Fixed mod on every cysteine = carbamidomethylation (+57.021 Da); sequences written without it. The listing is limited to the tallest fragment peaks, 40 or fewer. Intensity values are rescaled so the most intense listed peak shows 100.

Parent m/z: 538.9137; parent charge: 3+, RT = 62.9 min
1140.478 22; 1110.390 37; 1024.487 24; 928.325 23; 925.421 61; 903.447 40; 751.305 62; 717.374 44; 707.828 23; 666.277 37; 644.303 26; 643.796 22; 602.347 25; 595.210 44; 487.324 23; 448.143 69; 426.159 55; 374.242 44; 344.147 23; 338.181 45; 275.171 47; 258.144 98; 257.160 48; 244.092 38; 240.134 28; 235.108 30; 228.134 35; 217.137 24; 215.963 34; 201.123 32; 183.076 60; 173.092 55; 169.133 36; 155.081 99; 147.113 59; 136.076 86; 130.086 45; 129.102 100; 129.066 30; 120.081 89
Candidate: EAGADFVGEDDLVQK with a sodium ion in place of a proton (+21.982 Da) (unlocalised) - fairly confident, 90%
Protein: Large ribosomal subunit protein uL1 (rplA, Q8DSY0); Protein positions: 89-103; Organism: Streptococcus mutans
Annotation:
1140.478 22 <n/a>; 1110.390 37 <b(11)-18>; 1024.487 24 <y(9)>; 928.325 23 <n/a>; 925.421 61 <y(8)>; 903.447 40 <n/a>; 751.305 62 <n/a>; 717.374 44 <y(6)>; 707.828 23 <y(13)^2>; 666.277 37 <n/a>; 644.303 26 <y(11)^2 isotope>; 643.796 22 <y(11)^2>; 602.347 25 <y(5)>; 595.210 44 <n/a>; 487.324 23 <y(4)>; 448.143 69 <n/a>; 426.159 55 <b(5)-18>; 374.242 44 <y(3)>; 344.147 23 <DDL internal>; 338.181 45 <n/a>; 275.171 47 <y(2)>; 258.144 98 <y(2)-17>; 257.160 48 <y(2)-18>; 244.092 38 <GAD internal>; 240.134 28 <n/a>; 235.108 30 <n/a>; 228.134 35 <VQ internal>; 217.137 24 <n/a>; 215.963 34 <n/a>; 201.123 32 <n/a>; 183.076 60 <b(2)-18>; 173.092 55 <a(2)>; 169.133 36 <n/a>; 155.081 99 <n/a>; 147.113 59 <y(1)>; 136.076 86 <n/a>; 130.086 45 <y(1)-17>; 129.102 100 <y(1)-18>; 129.066 30 <AG internal>; 120.081 89 <imm F>

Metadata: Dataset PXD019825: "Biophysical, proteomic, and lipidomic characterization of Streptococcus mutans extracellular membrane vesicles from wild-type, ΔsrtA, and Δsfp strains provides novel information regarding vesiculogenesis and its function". The material is from Streptococcus mutans serotype C. Experimental condition: material: cytoplasmic membrane; medium: Terleckyj defined medium; genotype: srtA deletion. The digestion used trypsin. The instrument was Q Exactive HF.